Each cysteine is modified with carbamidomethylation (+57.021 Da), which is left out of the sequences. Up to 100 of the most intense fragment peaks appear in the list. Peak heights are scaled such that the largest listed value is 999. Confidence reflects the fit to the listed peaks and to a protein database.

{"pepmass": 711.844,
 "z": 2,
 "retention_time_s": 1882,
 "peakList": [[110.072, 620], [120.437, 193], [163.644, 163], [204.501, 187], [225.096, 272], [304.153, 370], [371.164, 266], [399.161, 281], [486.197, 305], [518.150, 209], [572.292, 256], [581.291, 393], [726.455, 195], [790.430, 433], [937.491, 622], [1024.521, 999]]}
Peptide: SSSHSFCSVVK[+42.0106]R
Confidence: 90%
Modifications: acetylation on K11
Formula: C59H95N19O20S
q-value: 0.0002
Organism: Mus musculus
Order not fixed by the main ion series: C7-R12
Peaks accounted for: {"imm(H)": 110.072, "int SH": 225.096, "a4": 371.164, "b4": 399.161, "b5": 486.197, "y9-H2O++": 572.292, "y9++": 581.291, "y6": 790.430, "y7": 937.491, "y8": 1024.521}

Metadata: Sample species: Mus musculus. Urea lysis, reduction, alkylation, trypsin digestion; acetyl-lysine peptide immunoaffinity enrichment (PTMScan kit); label-free nano-LC (C18, 170 min gradient) on Q Exactive HF, positive mode, data-dependent top 10 acquisition. Sample conditions: strain: 3T3-L1; material: differentiating adipocyte cells; extract: acetyl-lysine peptide immunoaffinity enrichment. Proteolysis was carried out with trypsin. Data were collected on Q Exactive HF.